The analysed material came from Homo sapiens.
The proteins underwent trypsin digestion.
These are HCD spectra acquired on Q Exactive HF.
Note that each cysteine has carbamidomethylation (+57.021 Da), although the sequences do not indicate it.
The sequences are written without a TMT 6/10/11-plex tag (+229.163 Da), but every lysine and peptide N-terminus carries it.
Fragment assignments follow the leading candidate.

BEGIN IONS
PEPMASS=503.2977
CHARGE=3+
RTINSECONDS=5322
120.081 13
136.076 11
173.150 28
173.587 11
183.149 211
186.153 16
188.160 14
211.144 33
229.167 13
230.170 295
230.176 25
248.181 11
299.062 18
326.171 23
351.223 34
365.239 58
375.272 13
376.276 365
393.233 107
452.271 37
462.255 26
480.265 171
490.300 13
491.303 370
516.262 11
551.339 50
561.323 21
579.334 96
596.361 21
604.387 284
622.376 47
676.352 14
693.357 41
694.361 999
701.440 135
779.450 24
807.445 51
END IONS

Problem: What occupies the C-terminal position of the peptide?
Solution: Lysine, K.

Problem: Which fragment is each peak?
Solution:
376.276: y1 +K
491.303: y2 +D
604.387: y3 +L
701.440: y4 +P
351.223: y4^2+
393.233: b1 +Y
480.265: b2 +S
579.334: b3 +V
694.361: b4 +D
807.445: b5 +I
462.255: b2-H2O
561.323: b3-H2O
676.352: b4-H2O
365.239: a1
452.271: a2
551.339: a3
779.450: a5
183.149: IP-CO internal
211.144: IP internal
326.171: DIP internal
136.076: imm Y
230.170: whole tag

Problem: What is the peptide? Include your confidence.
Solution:
#1 YSVDIPLDK - 99%

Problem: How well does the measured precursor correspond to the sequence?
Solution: The mass error is +0.9 ppm, as the calculated m/z is 503.2973.

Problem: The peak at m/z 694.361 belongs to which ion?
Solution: That peak, m/z 694.361, is b4: the first 4 residues (YSVD), charge 1+.

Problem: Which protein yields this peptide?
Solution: Large ribosomal subunit protein eL27 (RPL27, P61353), residues 85 to 93.